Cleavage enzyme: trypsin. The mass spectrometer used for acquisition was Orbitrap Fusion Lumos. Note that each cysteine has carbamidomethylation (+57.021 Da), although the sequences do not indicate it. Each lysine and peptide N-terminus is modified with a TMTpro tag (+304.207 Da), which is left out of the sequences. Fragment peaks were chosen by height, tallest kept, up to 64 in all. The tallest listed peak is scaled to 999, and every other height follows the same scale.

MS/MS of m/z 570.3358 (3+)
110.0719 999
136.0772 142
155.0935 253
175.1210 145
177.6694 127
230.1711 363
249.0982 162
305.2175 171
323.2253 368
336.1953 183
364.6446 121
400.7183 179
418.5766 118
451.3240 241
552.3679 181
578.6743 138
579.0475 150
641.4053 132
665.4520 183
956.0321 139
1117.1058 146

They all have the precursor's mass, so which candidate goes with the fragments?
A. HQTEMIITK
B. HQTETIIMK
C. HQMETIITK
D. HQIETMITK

Candidate A: HQTEMIITK.

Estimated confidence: 0.98
What each peak is: 110.0719: immonium H, 305.2175: whole tag, 336.1953: b3^2, 400.7183: b4^2, 451.3240: y1, 552.3679: y2, 665.4520: y3